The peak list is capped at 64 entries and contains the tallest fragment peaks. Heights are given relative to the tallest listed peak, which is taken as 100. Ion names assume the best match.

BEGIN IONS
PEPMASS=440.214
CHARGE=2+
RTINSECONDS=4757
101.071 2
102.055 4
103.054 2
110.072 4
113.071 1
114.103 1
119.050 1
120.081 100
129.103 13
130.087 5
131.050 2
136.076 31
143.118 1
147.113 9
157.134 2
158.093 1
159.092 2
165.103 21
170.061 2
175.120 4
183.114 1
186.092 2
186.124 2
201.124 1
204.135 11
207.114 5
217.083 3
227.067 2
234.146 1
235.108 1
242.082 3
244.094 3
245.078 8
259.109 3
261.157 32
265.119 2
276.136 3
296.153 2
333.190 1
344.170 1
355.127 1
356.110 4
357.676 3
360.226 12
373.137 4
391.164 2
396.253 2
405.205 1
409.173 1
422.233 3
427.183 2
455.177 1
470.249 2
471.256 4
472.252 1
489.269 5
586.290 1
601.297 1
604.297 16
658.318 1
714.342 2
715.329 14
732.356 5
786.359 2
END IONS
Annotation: 147.11 y1 +K, 204.14 y2 +G, 261.16 y3 +G, 360.23 y4 +V, 489.27 y5 +E, 604.30 y6 +D, 732.36 y7 +Q, 276.14 b2 +FQ, 391.16 b3 +D, 129.10 y1-H2O, 130.09 y1-NH3, 186.12 y2-H2O, 471.26 y5-H2O, 586.29 y6-H2O, 714.34 y7-H2O, 715.33 y7-NH3, 357.68 y7-H2O(2+), 259.11 b2-NH3, 217.08 internal DE-CO, 227.07 internal DE-H2O, 244.09 internal QD, 245.08 internal DE, 355.13 internal QDE-H2O, 373.14 internal QDE, 101.07 imm. Q, 102.06 imm. E, 120.08 imm. F
Hits: {"FQDEVGGK": "firm"}
PTMs: none
Order not fixed by the main ion series: none

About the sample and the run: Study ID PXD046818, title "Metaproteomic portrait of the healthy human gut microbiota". The sample: organism: human gut metagenome; material: feces; clinical group: healthy. Proteins were cut into peptides with trypsin. MS/MS on orbitrap, fragmentation by HCD.